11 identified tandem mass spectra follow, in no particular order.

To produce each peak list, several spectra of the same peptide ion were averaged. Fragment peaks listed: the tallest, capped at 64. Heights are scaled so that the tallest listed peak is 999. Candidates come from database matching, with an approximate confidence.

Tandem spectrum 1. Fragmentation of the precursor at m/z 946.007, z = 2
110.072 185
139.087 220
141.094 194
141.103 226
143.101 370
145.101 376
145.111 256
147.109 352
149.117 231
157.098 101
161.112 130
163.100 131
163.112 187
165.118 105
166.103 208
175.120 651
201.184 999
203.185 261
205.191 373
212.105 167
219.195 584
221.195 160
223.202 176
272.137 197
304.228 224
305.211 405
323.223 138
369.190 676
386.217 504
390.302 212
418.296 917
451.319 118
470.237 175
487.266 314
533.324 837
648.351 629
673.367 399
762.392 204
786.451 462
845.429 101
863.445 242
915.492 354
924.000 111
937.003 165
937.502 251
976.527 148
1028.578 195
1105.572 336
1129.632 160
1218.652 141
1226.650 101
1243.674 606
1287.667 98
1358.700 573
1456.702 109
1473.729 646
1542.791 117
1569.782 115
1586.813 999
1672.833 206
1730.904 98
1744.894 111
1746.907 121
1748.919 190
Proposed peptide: (itraq8)-LDDNTIEISVTPNR
Conf.: 99%
Chemical formula: C73[13C]7H135N22[15N]O29
Bond coverage: 11 of 13
From protein: Phenylalanine--tRNA ligase beta subunit (pheT, P07395)
Protein positions: 153-166
Assigned peaks:
- y1+, 175.120
- y3+, 386.217
- y4+, 487.266
- y6+, 673.367
- y7+, 786.451
- y8+, 915.492
- y9+, 1028.578
- y10+, 1129.632
- y11+, 1243.674
- y12+, 1358.700
- y13+, 1473.729
- b1+, 418.296
- b2+, 533.324
- b3+, 648.351
- b4+, 762.392
- b5+, 863.445
- b6+, 976.527
- b7+, 1105.572
- b8+, 1218.652
- y2-NH3+, 272.137
- y3-NH3+, 369.190
- y4-NH3+, 470.237
- y11-NH3+, 1226.650
- y13-NH3+, 1456.702
- b5-H2O+, 845.429
- b9-H2O+, 1287.667
- a1+, 390.302
- parent-H2O++, 937.003
- parent-NH3++, 937.502
- int(PN), 212.105
- cleaved tag, 305.211

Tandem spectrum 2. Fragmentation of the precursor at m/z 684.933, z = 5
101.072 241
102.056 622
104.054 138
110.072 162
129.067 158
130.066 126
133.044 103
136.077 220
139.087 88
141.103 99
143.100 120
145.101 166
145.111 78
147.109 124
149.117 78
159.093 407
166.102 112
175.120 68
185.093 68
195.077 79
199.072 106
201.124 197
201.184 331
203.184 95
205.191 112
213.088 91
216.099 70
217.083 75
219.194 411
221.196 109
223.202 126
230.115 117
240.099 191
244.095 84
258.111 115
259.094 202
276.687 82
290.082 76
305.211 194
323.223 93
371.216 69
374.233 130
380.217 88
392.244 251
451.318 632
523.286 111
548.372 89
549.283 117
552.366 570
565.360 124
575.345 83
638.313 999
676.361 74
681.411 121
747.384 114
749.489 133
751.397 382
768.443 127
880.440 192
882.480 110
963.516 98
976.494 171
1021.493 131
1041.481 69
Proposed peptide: (itraq8)-SMDLEQEC(cam)EQLREELNETNSETK(itraq8)
Conf.: 99%
Chemical formula: C125[13C]14H230N38[15N]2O55S2
Bond coverage: 11 of 22
From protein: DNA-directed RNA polymerase subunit beta' (rpoC, P0A8T7)
Protein positions: 191-213
Assigned peaks:
- y1+, 451.318
- y2+, 552.366
- y2++, 276.687
- y3+, 681.411
- y4+, 768.443
- y5+, 882.480
- b1+, 392.244
- b2+, 523.286
- b3+, 638.313
- b4+, 751.397
- b5+, 880.440
- b14++, 1041.481
- immonium Q, 101.072
- immonium E, 102.056
- immonium M, 104.054
- immonium C(cam), 133.044
- cleaved tag, 305.211

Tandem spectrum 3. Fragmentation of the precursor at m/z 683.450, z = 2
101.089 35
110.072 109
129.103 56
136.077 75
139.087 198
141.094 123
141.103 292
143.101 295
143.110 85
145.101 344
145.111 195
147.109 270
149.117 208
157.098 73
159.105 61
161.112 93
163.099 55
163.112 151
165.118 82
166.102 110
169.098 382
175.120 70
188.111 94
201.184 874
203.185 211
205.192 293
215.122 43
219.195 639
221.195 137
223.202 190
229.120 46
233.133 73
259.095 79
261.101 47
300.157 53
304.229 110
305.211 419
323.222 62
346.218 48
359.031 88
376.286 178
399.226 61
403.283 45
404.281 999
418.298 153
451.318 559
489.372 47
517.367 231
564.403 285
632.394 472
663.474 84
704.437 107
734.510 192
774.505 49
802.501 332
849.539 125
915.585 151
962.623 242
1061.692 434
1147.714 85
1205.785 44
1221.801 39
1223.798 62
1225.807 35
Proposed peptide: (itraq8)-VLDAVLK(itraq8)
Conf.: 99%
Chemical formula: C49[13C]14H112N14[15N]2O16
Bond coverage: 6 of 6
From protein: Maltodextrin phosphorylase (malP, P00490)
Protein positions: 703-709
Assigned peaks:
- y1+, 451.318
- y2+, 564.403
- y3+, 663.474
- y4+, 734.510
- y5+, 849.539
- y6+, 962.623
- b1+, 404.281
- b2+, 517.367
- b3+, 632.394
- b5+, 802.501
- b6+, 915.585
- a1+, 376.286
- a2+, 489.372
- a5+, 774.505
- int(LDA), 300.157
- int(LDAV), 399.226
- cleaved tag, 305.211

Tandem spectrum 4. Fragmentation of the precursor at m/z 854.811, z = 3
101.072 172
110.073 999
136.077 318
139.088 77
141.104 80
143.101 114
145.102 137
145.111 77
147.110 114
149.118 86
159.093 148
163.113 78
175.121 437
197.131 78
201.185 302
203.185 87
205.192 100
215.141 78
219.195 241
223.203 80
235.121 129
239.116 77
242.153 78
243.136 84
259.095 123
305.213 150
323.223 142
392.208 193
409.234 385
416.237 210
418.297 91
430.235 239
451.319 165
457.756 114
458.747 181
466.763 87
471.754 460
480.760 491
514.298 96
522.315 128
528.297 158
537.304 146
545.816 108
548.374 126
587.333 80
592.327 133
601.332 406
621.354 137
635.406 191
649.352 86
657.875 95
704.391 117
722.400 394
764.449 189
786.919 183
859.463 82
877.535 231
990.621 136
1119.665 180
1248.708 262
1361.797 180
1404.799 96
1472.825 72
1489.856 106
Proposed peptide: (itraq8)-TTNTHTLQIEEILELLPHR
Conf.: 99%
Chemical formula: C106[13C]7H188N31[15N]O35
Bond coverage: 15 of 18
From protein: 3-hydroxyacyl-[acyl-carrier-protein] dehydratase FabZ (fabZ, P0A6Q6)
Protein positions: 2-20
Assigned peaks:
- y1+, 175.121
- y3+, 409.234
- y4+, 522.315
- y5+, 635.406
- y6+, 764.449
- y7+, 877.535
- y8+, 990.621
- y9+, 1119.665
- y10+, 1248.708
- y11+, 1361.797
- y12+, 1489.856
- b3+, 621.354
- b4+, 722.400
- b5+, 859.463
- b5++, 430.235
- b6++, 480.760
- b7++, 537.304
- b8++, 601.332
- b9++, 657.875
- b11++, 786.919
- y3-NH3+, 392.208
- y12-NH3+, 1472.825
- b4-H2O+, 704.391
- b6-H2O++, 471.754
- b7-H2O++, 528.297
- b8-H2O++, 592.327
- int(TL-H2O), 197.131
- int(TL), 215.141
- int(PH), 235.121
- int(TH), 239.116
- int(LQ), 242.153
- int(IE), 243.136
- int(EE), 259.095
- immonium Q, 101.072
- immonium H, 110.073
- cleaved tag, 305.213

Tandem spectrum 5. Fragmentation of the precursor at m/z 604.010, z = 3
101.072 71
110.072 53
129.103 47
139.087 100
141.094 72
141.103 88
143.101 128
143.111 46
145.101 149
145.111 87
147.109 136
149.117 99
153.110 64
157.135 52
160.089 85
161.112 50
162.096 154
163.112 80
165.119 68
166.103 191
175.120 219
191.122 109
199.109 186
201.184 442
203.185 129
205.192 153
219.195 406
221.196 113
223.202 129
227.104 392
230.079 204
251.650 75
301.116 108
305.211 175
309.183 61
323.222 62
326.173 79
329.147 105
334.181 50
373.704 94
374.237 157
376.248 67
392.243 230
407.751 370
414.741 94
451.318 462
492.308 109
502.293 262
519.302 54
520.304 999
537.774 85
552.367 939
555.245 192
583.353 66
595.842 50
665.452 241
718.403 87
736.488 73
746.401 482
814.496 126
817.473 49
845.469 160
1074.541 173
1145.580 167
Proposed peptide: (itraq8)-SQPEVNDAITK(itraq8)
Conf.: 99%
Chemical formula: C64[13C]14H132N20[15N]2O26
Bond coverage: 8 of 10
From protein: Protein YdgH (ydgH, P76177)
Protein positions: 132-142
Assigned peaks:
- y1+, 451.318
- y2+, 552.367
- y3+, 665.452
- y4+, 736.488
- b1+, 392.243
- b2+, 520.304
- b4+, 746.401
- b5+, 845.469
- b7+, 1074.541
- b8+, 1145.580
- b2-H2O+, 502.293
- a2+, 492.308
- a4+, 718.403
- a5+, 817.473
- int(NDA), 301.116
- int(PEV), 326.173
- int(VND), 329.147
- int(PEVND), 555.245
- immonium Q, 101.072
- cleaved tag, 305.211

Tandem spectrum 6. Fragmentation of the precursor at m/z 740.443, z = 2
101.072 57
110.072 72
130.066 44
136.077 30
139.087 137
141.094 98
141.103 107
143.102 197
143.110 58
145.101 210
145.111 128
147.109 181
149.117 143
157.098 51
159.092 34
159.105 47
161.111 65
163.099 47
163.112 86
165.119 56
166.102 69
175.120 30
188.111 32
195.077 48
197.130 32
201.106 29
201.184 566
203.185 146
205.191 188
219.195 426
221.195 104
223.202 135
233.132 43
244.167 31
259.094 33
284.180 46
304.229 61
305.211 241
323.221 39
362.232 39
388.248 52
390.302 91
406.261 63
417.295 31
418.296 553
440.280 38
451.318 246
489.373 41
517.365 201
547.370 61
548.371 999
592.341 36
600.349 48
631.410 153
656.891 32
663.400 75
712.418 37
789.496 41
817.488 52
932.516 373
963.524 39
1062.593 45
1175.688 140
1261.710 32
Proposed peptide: (itraq8)-LVNWDPK(itraq8)
Conf.: 99%
Chemical formula: C55[13C]14H110N16[15N]2O17
Bond coverage: 6 of 6
From protein: Valine--tRNA ligase (valS, P07118)
Protein positions: 172-178
Assigned peaks:
- y1+, 451.318
- y2+, 548.371
- y3+, 663.400
- y5+, 963.524
- y6+, 1062.593
- b1+, 418.296
- b2+, 517.365
- b3+, 631.410
- b4+, 817.488
- b5+, 932.516
- a1+, 390.302
- a2+, 489.373
- a4+, 789.496
- immonium W, 159.092
- cleaved tag, 305.211

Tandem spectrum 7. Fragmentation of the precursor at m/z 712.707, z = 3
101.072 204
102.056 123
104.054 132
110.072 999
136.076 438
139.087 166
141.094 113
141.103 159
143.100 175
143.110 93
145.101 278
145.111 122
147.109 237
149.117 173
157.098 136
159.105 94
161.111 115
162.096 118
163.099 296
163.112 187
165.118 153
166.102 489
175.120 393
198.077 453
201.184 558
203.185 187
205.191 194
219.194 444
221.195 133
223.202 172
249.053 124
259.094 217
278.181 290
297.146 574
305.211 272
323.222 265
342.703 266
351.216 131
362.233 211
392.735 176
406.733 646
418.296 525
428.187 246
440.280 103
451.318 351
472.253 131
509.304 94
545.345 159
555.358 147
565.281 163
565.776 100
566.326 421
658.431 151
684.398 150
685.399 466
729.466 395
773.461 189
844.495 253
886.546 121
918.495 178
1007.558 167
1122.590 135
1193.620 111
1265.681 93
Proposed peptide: (itraq8)-LHEQMADYN(deam)ALGITVR
Conf.: 99%
Chemical formula: C86[13C]7H150N25[15N]O29S
Bond coverage: 12 of 15
From protein: Thiol:disulfide interchange protein DsbC (dsbC, P0AEG6)
Protein positions: 124-139
Assigned peaks:
- y1+, 175.120
- y5+, 545.345
- y6+, 658.431
- y7+, 729.466
- y8+, 844.495
- y9+, 1007.558
- y10+, 1122.590
- y11+, 1193.620
- b1+, 418.296
- b2+, 555.358
- b2++, 278.181
- b3+, 684.398
- b3++, 342.703
- b4++, 406.733
- b5++, 472.253
- b7++, 565.281
- immonium Q, 101.072
- immonium E, 102.056
- immonium M, 104.054
- immonium H, 110.072
- immonium Y, 136.076
- cleaved tag, 305.211
- b7++ isotope, 565.776

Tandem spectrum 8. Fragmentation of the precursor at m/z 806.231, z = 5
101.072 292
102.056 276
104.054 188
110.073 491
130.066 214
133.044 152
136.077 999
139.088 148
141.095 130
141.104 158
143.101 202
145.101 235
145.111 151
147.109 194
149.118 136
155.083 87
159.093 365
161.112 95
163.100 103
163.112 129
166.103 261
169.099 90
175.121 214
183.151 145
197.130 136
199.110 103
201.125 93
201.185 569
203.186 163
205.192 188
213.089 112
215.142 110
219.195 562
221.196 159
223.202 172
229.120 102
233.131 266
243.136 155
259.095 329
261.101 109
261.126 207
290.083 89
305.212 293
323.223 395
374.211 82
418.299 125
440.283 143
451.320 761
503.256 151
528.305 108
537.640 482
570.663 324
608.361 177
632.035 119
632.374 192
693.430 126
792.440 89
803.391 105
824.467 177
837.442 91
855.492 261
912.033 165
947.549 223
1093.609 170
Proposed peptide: (itraq8)-K(itraq8)LSHTC(cam)FQVLAYEPYLELC(cam)EIMNQK(itraq8)
Conf.: 90%
Chemical formula: C160[13C]21H288N43[15N]3O50S3
Bond coverage: 8 of 24
From protein: 4-aminobutyrate aminotransferase GabT (gabT, P22256)
Protein positions: 72-96
Assigned peaks:
- y1+, 451.320
- y3+, 693.430
- y4+, 824.467
- b8+++, 537.640
- b9++, 855.492
- b9+++, 570.663
- b10++, 912.033
- b10+++, 608.361
- b11++, 947.549
- b11+++, 632.035
- b13++, 1093.609
- int(PYL), 374.211
- int(EPYL), 503.256
- immonium Q, 101.072
- immonium E, 102.056
- immonium M, 104.054
- immonium H, 110.073
- immonium C(cam), 133.044
- immonium Y, 136.077
- cleaved tag, 305.212
- b11+++ isotope, 632.374

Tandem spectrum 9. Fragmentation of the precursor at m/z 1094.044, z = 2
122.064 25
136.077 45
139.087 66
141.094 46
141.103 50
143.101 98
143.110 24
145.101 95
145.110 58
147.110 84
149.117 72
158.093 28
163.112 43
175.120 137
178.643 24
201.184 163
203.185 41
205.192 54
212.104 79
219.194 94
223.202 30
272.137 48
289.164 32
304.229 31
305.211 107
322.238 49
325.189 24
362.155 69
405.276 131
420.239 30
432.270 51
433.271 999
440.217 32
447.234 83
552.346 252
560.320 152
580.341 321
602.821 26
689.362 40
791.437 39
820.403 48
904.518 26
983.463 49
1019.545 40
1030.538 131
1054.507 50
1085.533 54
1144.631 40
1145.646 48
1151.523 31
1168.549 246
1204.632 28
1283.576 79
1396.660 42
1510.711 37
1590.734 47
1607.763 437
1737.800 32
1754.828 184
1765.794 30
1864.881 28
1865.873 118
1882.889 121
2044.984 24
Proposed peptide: (itraq8)-QFPNIDNAYMELGTNR
Conf.: 99%
Chemical formula: C88[13C]7H147N26[15N]O30S
Bond coverage: 14 of 15
From protein: Glutamine-binding periplasmic protein (glnH, P0AEQ3)
Protein positions: 157-172
Assigned peaks:
- y1+, 175.120
- y2+, 289.164
- y4+, 447.234
- y5+, 560.320
- y6+, 689.362
- y7+, 820.403
- y8+, 983.463
- y9+, 1054.507
- y10+, 1168.549
- y11+, 1283.576
- y12+, 1396.660
- y13+, 1510.711
- y14+, 1607.763
- y15+, 1754.828
- b1+, 433.271
- b2+, 580.341
- b4+, 791.437
- b5+, 904.518
- b6+, 1019.545
- b8+, 1204.632
- y1-NH3+, 158.093
- y2-NH3+, 272.137
- y10-NH3+, 1151.523
- y14-NH3+, 1590.734
- y15-NH3+, 1737.800
- a1+, 405.276
- a2+, 552.346
- parent-NH3++, 1085.533
- int(PN), 212.104
- int(PNI), 325.189
- int(PNID), 440.217
- immonium Y, 136.077
- cleaved tag, 305.211

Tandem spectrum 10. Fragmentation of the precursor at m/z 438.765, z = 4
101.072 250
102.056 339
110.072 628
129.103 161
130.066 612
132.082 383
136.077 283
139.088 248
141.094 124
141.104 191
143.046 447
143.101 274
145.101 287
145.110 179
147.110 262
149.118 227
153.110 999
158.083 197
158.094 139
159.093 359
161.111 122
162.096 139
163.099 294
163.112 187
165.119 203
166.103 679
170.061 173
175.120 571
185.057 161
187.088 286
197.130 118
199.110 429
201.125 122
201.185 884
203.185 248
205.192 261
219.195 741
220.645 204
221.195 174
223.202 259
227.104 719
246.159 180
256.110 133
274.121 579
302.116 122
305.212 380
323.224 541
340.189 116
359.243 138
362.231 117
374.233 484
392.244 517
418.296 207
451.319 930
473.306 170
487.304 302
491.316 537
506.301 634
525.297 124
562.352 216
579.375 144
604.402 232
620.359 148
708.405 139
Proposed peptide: (itraq8)-SVITPEIEQK(itraq8)
Conf.: 90%
Chemical formula: C64[13C]14H134N18[15N]2O24
Bond coverage: 6 of 9
From protein: 7alpha-hydroxysteroid dehydrogenase (hdhA, P0AET8)
Protein positions: 199-208
Assigned peaks:
- y1+, 451.319
- y2+, 579.375
- y3+, 708.405
- b1+, 392.244
- b2+, 491.316
- b3+, 604.402
- y2-NH3+, 562.352
- b2-H2O+, 473.306
- immonium Q, 101.072
- immonium E, 102.056
- cleaved tag, 305.212

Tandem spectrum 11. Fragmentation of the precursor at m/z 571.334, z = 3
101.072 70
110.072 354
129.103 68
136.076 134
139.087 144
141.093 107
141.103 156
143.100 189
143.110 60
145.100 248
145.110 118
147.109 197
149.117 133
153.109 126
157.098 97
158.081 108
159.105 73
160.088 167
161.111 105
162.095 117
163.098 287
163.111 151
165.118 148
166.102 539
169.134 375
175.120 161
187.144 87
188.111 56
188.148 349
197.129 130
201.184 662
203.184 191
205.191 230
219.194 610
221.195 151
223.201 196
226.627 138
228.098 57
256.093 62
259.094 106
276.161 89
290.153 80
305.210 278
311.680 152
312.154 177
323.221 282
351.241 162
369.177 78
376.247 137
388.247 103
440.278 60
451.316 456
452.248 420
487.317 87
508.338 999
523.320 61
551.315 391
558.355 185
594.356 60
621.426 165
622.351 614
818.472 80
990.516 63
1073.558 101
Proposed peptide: (itraq8)-M(ox)VAPVDGTIGK(itraq8)
Conf.: 99%
Chemical formula: C61[13C]14H130N18[15N]2O22S
Bond coverage: 8 of 10
From protein: PTS system glucose-specific EIIA component (crr, P69783)
Protein positions: 60-70
Assigned peaks:
- y1+, 451.316
- y2+, 508.338
- y3+, 621.426
- b1+, 452.248
- b2+, 551.315
- b3+, 622.351
- b5+, 818.472
- b7+, 990.516
- b2-CH4SO+, 487.317
- b3-CH4SO+, 558.355
- b8-H2O+, 1073.558
- a2+, 523.320
- a3+, 594.356
- int(PVD), 312.154
- int(PVDG), 369.177
- cleaved tag, 305.210

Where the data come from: Sample origin: Escherichia coli. Precursors were fragmented using HCD.